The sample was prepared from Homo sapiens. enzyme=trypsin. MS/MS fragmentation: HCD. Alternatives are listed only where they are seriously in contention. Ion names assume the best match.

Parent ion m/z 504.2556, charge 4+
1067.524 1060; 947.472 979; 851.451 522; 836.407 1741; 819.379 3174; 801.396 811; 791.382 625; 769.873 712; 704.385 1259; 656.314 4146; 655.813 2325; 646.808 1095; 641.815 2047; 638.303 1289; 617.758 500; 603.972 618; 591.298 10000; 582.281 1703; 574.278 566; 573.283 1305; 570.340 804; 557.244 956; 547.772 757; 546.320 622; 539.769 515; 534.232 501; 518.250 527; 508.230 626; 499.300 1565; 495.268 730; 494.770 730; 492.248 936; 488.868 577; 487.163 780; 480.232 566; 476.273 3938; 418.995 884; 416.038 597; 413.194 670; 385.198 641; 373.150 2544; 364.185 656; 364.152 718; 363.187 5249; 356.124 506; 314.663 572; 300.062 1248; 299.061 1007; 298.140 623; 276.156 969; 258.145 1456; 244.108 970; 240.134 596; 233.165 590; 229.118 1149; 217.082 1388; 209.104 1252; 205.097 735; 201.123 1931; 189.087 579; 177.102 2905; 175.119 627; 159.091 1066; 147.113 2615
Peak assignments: 147.113 (y(1)), 177.102 (a(2)), 189.087 (int(SE-CO)), 201.123 (int(LS)), 205.097 (b(2)), 209.104 (int(AH)), 217.082 (int(SE)), 229.118 (int(ID)), 258.145 (y(2)-H2O), 276.156 (y(2)), 363.187 (y(3)), 364.152 (int(SEF)), 385.198 (a(4)), 413.194 (b(4)), 476.273 (y(4)), 492.248 (int(KSEF)), 557.244 (b(6)), 573.283 (y(5)-H2O), 574.278 (y(5)-NH3), 582.281 (b(11)^2), 591.298 (y(5)), 603.972 (y(16)^3), 638.303 (b(7)-H2O), 646.808 (b(12)-H2O^2), 655.813 (b(12)^2), 656.314 (b(7)), 704.385 (y(6)), 769.873 (b(14)^2), 791.382 (a(8)), 819.379 (b(8)), 851.451 (y(7)), 947.472 (b(9)), 1067.524 (y(9))
Best match: GFAHGSVYKSEFIDLSEK
Confidence: 99%
Molecular formula: C92H136N22O29
Calculated monoisotopic mass: 2012.9844 Da
Matched intensity: 69%
From protein: DNA-directed RNA polymerase I subunit RPA2 (POLR1B, Q9H9Y6)
Organism: Homo sapiens
Stretches of unproven order: G1-F2, A3-H4, G5-S6, S10-E11